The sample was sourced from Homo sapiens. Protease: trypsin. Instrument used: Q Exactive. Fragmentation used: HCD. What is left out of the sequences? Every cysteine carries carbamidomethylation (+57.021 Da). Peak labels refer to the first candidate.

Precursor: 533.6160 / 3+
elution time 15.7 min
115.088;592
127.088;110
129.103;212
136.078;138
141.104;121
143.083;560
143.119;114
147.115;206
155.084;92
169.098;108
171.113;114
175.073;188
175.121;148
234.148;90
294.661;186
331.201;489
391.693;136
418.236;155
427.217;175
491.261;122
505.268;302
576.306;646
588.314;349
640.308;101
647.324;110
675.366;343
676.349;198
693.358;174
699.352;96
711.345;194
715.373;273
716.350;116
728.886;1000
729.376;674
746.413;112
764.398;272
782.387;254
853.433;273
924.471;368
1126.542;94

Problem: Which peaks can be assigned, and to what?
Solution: {"147.115": "y1", "234.148": "y2", "331.201": "y3", "418.236": "y4", "505.268": "y5", "576.306": "y6", "675.366": "y7", "746.413": "y8", "693.358": "y14++", "728.886": "y15++", "764.398": "y16++", "143.083": "b2", "782.387": "b8", "391.693": "b8++", "853.433": "b9", "427.217": "b9++", "924.471": "b10", "129.103": "y1-H2O", "729.376": "y8-NH3", "115.088": "a2", "127.088": "internal-PG-CO", "143.119": "internal-AV-CO", "155.084": "internal-PG", "171.113": "internal-AV", "175.073": "internal-SS"}

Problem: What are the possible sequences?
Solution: {"AAAERPGEAAVASSPSK": "99%"}

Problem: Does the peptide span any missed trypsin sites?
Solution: Count: 0.